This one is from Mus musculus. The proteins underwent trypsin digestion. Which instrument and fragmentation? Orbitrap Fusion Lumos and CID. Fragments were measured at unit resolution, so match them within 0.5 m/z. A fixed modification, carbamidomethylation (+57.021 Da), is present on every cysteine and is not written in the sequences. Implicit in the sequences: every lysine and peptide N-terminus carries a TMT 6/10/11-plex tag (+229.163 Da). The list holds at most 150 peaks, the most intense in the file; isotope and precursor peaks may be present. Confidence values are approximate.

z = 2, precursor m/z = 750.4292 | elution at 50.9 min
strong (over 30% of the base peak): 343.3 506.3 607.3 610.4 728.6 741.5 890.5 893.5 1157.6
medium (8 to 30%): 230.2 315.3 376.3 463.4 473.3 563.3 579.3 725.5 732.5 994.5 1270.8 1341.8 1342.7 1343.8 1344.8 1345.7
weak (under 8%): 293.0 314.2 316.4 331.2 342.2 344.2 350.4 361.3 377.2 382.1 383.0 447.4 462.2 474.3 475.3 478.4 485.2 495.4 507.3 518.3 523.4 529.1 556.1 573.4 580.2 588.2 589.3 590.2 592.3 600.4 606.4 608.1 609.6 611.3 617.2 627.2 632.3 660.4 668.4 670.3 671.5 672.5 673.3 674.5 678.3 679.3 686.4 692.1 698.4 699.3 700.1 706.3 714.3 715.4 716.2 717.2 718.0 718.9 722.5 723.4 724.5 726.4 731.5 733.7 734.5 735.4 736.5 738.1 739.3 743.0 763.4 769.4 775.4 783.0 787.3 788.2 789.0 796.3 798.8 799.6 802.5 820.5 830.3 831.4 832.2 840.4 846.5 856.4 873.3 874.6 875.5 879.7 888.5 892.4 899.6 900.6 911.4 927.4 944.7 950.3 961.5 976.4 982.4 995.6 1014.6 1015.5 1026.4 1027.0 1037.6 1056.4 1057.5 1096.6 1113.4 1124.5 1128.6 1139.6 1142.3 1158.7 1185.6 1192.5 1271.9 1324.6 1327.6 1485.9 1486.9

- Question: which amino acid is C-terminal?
  K, that is, lysine.

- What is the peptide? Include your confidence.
  IYTPADFSK 0.99

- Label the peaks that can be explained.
  315.3 a1
343.3 b1
376.3 y1
377.2 y1 isotope
463.4 y2
478.4 a2
506.3 b2
507.3 b2 isotope
579.3 a3
589.3 b3-H2O
590.2 b3-H2O isotope
607.3 b3
610.4 y3
611.3 y3 isotope
725.5 y4
726.4 y4 isotope
741.5 precursor-H2O 2+
775.4 b5
875.5 y6-H2O
890.5 b6
893.5 y6
994.5 y7
995.6 y7 isotope
1037.6 b7
1124.5 b8
1139.6 y8-H2O
1157.6 y8
1158.7 y8 isotope

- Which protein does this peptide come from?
  Carboxylesterase 1F (Ces1f, Q91WU0), residues 121 to 129.

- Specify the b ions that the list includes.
  b1, b2, b3, b5, b6, b7 and b8.